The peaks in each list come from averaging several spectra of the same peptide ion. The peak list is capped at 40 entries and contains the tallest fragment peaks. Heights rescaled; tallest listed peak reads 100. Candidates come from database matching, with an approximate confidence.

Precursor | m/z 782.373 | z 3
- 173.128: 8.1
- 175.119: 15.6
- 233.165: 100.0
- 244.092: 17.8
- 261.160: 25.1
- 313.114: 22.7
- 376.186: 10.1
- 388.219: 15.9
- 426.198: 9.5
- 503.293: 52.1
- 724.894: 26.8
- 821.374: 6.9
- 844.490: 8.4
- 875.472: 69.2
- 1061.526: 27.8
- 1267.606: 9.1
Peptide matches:
* FIDQSISAN[Deamidated]TNYDPSRFPSGK, 75%
* FIDQSISANTN[Deamidated]YDPSRFPSGK, 15%
Protein match: Ribonucleoside-diphosphate reductase 1 subunit alpha (nrdA, P00452); Location: 688-708
Peak labels, assuming the first:
- a2, 233.165
- DQ internal, 244.092
- b2, 261.160
- b3, 376.186
- y4, 388.219
- y15^2+, 821.374
- y8, 875.472
- y11, 1267.606

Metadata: Origin (species): Escherichia coli. Fragmentation type: HCD.